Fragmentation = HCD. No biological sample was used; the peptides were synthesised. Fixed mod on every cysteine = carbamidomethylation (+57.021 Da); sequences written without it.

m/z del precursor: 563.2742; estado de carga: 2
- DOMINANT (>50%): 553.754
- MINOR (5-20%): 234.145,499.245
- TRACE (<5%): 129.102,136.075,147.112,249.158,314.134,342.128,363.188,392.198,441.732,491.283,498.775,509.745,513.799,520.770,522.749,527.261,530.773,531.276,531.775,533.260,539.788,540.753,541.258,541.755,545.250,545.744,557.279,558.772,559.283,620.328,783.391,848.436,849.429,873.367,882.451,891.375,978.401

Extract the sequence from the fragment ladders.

The precursor has m/z 563.2742 and charge 2+, which gives a neutral mass of 1124.534 Da.

y series, C-terminal residue first, counted from water plus a proton (19.018):
y1 147.112: +128.094 = K
y2 234.145: +87.033 = S
y3 363.188: +129.043 = E
y4 491.283: +128.095 = K
y5 620.328: +129.045 = E
y6 783.391: +163.063 = Y
y7 882.451: +99.060 = V
Step from the last y ion to MH+: 243.09 = a gap consistent with D + Q, or E + N, or G + W

Putting the steps together: <gap 243.09>VYEKESK. This is not a full sequence.

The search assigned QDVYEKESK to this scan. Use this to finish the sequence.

QD accounts for the 243.09 gap (calc. 243.086).
Whole peptide: calculated 1124.535 Da, measured 1124.534.

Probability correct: 99%
Fragment matches: y1-H2O+ = 129.102 | Y immonium = 136.075 | y1+ = 147.112 | y2+ = 234.145 | y3+ = 363.188 | y6++ = 392.198 | y7++ = 441.732 | y4+ = 491.283 | y8++ = 499.245 | y5+ = 620.328 | y6+ = 783.391 | y7+ = 882.451